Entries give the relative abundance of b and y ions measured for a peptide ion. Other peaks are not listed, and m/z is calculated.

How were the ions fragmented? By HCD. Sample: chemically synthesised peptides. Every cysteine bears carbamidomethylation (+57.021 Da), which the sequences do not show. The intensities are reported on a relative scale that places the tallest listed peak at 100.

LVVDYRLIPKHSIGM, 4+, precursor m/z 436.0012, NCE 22
150.0583[6] y1+
207.0798[7] y2+
213.1598[15] b2+
385.2049[6] y7++
427.2551[4] b4+
438.9165[43] y11+++
477.2589[3] y12+++
510.2817[100] y13+++
543.3044[34] y14+++
657.8712[3] y11++
711.4168[2] b12++
715.3846[10] y12++
764.9189[3] y13++
769.4025[8] y7+

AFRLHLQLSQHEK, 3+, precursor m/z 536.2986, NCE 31
147.1128[25] y1+
207.1108[1] y3++
219.1128[3] b2+
276.1554[18] y2+
313.1821[48] b5++
314.6561[2] y5++
369.7241[37] b6++
371.1981[10] y6++
375.2139[8] b3+
413.2143[18] y3+
433.7534[80] b7++
490.2954[20] b8++
491.7694[18] y8++
533.8115[9] b9++
541.2729[7] y4+
560.2989[4] y9++
597.8408[17] b10++
616.8409[3] y10++
625.3569[100] b5+
628.3049[44] y5+
666.3702[17] b11++
694.8915[6] y11++
730.8915[18] b12++
738.4410[29] b6+
741.3890[61] y6+
768.4257[4] y12++
866.4995[7] b7+
869.4476[23] y7+
979.5836[3] b8+
982.5316[5] y8+
1066.6156[2] b9+
1194.6742[11] b10+

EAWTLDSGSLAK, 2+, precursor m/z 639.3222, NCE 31
147.1128[11] y1+
201.0870[15] b2+
218.1499[14] y2+
331.2340[9] y3+
387.1663[11] b3+
418.2660[7] y4+
475.2875[15] y5+
488.2140[8] b4+
539.2824[5] y10++
562.3195[47] y6+
677.3464[100] y7+
790.4305[83] y8+
803.3570[1] b7+
891.4782[94] y9+
1077.5575[22] y10+
1148.5946[1] y11+

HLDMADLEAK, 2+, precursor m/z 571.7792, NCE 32
147.1128[76] y1+
218.1499[72] y2+
251.1503[100] b2+
347.1925[16] y3+
366.1772[18] b3+
460.2766[34] y4+
497.2177[10] b4+
568.2548[12] b5+
575.3035[10] y5+
646.3406[11] y6+
683.2817[63] b6+
777.3811[18] y7+
796.3658[34] b7+
892.4081[91] y8+
925.4084[37] b8+
996.4455[9] b9+
1005.4921[41] y9+

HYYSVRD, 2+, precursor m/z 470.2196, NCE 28
301.1295[47] b2+
389.2143[1] y3+
403.7008[7] b6++
464.1928[2] b3+
476.2463[13] y4+
551.2249[2] b4+
639.3097[100] y5+
802.3730[91] y6+

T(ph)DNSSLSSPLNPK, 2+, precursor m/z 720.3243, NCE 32
147.1128[8] y1+
244.1656[68] y2+
297.0482[3] b2+
358.2085[23] y3+
471.2926[1] y4+
515.2824[2] y10++
568.3453[52] y5+
655.3774[44] y6+
742.4094[100] y7+
855.4935[46] y8+
942.5255[47] y9+
1029.5575[71] y10+
1143.6005[7] y11+
1258.6273[6] y12+

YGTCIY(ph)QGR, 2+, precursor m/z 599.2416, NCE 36
175.1190[14] y1+
221.0921[30] b2+
232.1404[16] y2+
322.1397[8] b3+
358.6600[3] y5++
360.1990[19] y3+
438.6753[14] y6++
482.1704[1] b4+
489.1992[2] y7++
603.2286[100] y4+
716.3127[76] y5+
876.3434[39] y6+
977.3911[16] y7+
1034.4125[31] y8+